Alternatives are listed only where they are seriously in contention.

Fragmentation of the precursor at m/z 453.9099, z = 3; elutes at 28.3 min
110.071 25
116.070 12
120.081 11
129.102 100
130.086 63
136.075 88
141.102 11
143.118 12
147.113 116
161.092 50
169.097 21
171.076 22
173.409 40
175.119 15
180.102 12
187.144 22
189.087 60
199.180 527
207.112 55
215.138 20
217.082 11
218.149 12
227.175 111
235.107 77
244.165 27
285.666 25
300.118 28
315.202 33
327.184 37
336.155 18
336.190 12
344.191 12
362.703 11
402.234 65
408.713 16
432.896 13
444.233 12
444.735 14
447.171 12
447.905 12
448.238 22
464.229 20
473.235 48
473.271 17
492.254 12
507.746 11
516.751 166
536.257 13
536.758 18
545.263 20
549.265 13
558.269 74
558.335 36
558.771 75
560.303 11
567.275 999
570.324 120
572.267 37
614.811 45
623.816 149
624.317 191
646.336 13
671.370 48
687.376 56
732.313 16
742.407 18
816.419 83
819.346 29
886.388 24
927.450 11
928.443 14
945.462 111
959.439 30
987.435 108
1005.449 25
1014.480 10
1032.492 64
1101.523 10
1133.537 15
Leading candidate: LITSEEERSPAK - 99%
Elemental formula: C57H98N16O22
Calculated mass: 1358.7042 Da
Error: +2.7 ppm
Matched intensity: 75%
Backbone bonds with an ion: 11 of 11
Protein: TP53-binding protein 1 (TP53BP1, Q12888)
Residues: 1670-1681
Species: Homo sapiens
Stretches of unproven order: none
Fragment ions:
y10++ 567.275
a2 199.180
y11++ iso1 624.317
y9++ 516.751
y11++ 623.816
y1 147.113
y8 945.462
b2 227.175
y1-H2O 129.102
y7 816.419
y10-H2O++ iso1 558.771
y10-H2O++ 558.269
y4 402.234
y9 1032.492
y1-NH3 130.086
internal TS 189.087
y6 687.376
internal TS-CO 161.092
y8++ 473.235
y11-H2O++ 614.811
y5 558.335
y3 315.202
internal TS-H2O 171.076
internal IT-CO 187.144
internal PA 169.097
internal IT 215.138
y8-H2O++ 464.229
y7++ 408.713
y10 1133.537
y8-NH3 928.443
internal TSEE 447.171
parent-H2O+++ 447.905
y6++ 344.191
y2 218.149
internal PA-CO 141.102
internal SE 217.082
y9-H2O++ 507.746
y8-H2O 927.450
y9-H2O 1014.480

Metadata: The analysed material came from Homo sapiens. Digestion of the proteins employed trypsin. Setup: Orbitrap Fusion, HCD.